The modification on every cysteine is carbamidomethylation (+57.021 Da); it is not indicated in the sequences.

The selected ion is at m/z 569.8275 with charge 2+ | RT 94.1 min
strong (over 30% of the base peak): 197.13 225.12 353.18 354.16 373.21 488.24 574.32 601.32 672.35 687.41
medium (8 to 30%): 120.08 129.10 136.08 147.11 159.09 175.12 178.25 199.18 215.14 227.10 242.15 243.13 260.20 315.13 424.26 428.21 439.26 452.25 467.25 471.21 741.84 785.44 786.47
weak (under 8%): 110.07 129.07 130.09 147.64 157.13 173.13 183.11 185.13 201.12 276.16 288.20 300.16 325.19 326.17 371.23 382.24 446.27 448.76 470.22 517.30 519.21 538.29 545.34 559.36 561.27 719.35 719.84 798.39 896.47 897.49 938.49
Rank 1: [Gln->pyro-Glu]-QLQVLGEQLK - 0.99
PTMs: cyclisation to pyroglutamate on the N-terminus
Monoisotopic mass: 1137.6394 Da
Precursor mass error: +0.9 ppm
Share of listed intensity explained: 40%
Bonds covered: 7 of 9
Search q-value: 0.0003
Fragment matches: b3 353.18, y5 574.32, a2 197.13, y6 687.41, b2 225.12, b4 452.25, y1 147.11, y1-18 129.10, int. GEQ 315.13, a4 424.26, int. LGEQ 428.21, y2 260.20, y1-17 130.09, a3 325.19, int. LGE 300.16, y3-17 371.23, y8-18^2 448.76, y4 517.30

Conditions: In terms of species, the sample is from Moorella thermoacetica ATCC 39073. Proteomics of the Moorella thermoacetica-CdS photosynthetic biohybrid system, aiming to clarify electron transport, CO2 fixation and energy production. Sample conditions: strain: ATCC 39073. Peptides were generated by digestion with trypsin. The peptide ions were fragmented by HCD; the mass spectrometer was Orbitrap Fusion Lumos.